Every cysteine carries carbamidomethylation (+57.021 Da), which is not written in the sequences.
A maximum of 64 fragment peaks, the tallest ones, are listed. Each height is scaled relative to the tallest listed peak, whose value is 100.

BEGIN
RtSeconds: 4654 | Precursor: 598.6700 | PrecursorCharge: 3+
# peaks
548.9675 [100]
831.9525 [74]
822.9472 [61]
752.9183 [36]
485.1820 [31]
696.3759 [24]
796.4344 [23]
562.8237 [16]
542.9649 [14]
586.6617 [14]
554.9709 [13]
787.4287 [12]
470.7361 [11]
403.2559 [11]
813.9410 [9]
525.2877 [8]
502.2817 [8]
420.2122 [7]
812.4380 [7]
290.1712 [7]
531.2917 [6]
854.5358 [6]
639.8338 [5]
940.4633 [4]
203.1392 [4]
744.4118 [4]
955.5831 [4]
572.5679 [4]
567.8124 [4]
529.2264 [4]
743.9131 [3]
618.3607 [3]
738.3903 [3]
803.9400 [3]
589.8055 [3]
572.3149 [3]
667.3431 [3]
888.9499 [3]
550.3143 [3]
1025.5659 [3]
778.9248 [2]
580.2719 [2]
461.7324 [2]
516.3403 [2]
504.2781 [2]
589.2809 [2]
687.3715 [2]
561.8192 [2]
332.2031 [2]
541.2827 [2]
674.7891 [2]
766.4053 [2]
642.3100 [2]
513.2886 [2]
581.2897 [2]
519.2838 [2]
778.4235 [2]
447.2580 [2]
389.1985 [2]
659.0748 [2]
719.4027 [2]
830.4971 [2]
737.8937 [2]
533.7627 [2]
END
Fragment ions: 203.1392 = y(2); 290.1712 = y(3); 403.2559 = y(4); 420.2122 = b(8) 2+; 461.7324 = b(9)-H2O 2+; 470.7361 = b(9) 2+; 516.3403 = y(5); 639.8338 = b(12) 2+; 687.3715 = b(13)-H2O 2+; 696.3759 = b(13) 2+; 743.9131 = b(14)-H2O 2+; 744.4118 = b(14)-NH3 2+; 752.9183 = b(14) 2+; 787.4287 = b(15)-H2O 2+; 796.4344 = b(15) 2+; 803.9400 = y(15)-NH3 2+; 822.9472 = b(16)-H2O 2+; 831.9525 = b(16) 2+; 854.5358 = y(8); 940.4633 = b(9); 955.5831 = y(9)
Shortlist:
- AVNFHQAATPQLLLSAL, probability 0.99
PTMs: none
Elemental formula: C82H132N22O23
Cleavages seen: 7 of 16
Peptide ends: one end was not made by the enzyme

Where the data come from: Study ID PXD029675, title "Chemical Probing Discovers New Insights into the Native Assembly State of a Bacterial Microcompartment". Sample species: Salmonella enterica subsp. enterica serovar Typhimurium str. LT2. Sample details: strain: LT2; treatment: DSSO cross-linker. Digestion: trypsin. How were the spectra acquired? On Orbitrap Fusion Lumos, using CID.